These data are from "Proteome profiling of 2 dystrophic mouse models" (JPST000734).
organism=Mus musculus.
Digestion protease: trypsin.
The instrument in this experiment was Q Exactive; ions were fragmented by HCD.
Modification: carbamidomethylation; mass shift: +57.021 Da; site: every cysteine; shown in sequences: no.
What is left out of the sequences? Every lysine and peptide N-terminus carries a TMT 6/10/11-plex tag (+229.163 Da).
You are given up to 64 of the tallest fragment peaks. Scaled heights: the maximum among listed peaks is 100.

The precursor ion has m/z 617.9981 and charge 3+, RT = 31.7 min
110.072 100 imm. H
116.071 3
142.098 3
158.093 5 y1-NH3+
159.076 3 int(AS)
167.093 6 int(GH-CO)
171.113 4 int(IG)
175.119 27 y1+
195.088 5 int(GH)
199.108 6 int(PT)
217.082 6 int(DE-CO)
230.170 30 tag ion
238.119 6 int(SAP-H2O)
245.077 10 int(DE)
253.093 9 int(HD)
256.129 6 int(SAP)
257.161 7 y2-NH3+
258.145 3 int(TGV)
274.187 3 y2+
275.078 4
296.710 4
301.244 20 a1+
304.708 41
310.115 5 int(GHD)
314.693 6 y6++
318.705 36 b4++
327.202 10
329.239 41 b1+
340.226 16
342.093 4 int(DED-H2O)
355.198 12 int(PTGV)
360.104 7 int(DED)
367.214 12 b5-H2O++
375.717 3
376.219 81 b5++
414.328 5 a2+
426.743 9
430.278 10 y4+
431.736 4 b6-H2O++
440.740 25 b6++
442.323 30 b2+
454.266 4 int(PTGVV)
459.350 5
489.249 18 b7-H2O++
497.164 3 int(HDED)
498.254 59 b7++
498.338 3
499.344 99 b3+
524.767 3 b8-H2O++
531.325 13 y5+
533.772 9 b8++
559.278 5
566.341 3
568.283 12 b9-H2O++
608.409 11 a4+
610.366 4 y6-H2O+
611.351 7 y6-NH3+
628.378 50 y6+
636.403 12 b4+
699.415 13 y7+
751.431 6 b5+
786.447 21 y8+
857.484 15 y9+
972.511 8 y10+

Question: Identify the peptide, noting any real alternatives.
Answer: {"VIGHDEDASAPTGVVR": "99%"}

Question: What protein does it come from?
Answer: Immunity-related GTPase family M protein 1 (Irgm1, Q60766), residues 98 to 113; it is shared, with other genes numbering 1.